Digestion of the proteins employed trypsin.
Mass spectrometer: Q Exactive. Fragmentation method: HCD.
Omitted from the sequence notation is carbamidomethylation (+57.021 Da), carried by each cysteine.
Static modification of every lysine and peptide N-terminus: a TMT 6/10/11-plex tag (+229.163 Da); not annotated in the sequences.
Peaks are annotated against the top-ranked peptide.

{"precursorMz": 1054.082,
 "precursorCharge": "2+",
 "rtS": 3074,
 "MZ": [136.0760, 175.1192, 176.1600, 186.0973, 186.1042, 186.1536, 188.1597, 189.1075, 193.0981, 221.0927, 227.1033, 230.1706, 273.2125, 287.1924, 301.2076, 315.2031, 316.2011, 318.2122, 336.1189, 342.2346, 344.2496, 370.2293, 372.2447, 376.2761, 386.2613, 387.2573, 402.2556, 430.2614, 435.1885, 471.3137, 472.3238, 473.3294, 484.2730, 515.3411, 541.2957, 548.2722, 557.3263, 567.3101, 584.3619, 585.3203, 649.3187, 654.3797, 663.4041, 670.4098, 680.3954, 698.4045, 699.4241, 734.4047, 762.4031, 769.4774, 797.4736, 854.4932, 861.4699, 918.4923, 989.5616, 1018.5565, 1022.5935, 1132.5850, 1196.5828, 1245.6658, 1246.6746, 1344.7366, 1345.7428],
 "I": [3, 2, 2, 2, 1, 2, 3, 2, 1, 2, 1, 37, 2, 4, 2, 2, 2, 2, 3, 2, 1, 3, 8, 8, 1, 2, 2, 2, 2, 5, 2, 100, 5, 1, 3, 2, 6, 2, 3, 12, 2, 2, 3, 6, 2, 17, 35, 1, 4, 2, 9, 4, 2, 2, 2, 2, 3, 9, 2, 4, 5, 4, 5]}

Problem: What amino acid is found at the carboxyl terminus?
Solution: K (lysine).

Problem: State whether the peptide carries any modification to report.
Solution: Yes, the peptide bears oxidation on M2.

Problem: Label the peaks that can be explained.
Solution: y1 +K 376.2761; y2 +P 473.3294; y4 +PE 699.4241; b1 +G 287.1924; b3 +M(+15.99)N 548.2722; b4 +T 649.3187; b5 +L 762.4031; b6 +V 861.4699; b7 +G 918.4923; b9 +YD 1196.5828; y3-H2O 584.3619; b2-CH4SO 370.2293; b3-CH4SO 484.2730; b4-CH4SO 585.3203; b5-CH4SO 698.4045; b6-CH4SO 797.4736; b7-CH4SO 854.4932; b9-CH4SO 1132.5850; b10-CH4SO 1245.6658; b11-CH4SO 1344.7366; a5 734.4047; int. GY-CO 193.0981; int. GY 221.0927; int. PE 227.1033; int. GYD 336.1189; int. VGYD 435.1885; immonium Y 136.0760; intact tag 230.1706; b10-CH4SO+i 1246.6746; b11-CH4SO+i 1345.7428

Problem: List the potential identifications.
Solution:
1) GM(+15.99)NTLVGYDLVPEPK (99%)

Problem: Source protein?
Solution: Cytochrome c oxidase subunit 5A, mitochondrial (Cox5a, P12787), residues 69 to 83.

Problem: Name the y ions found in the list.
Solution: y1, y2 and y4.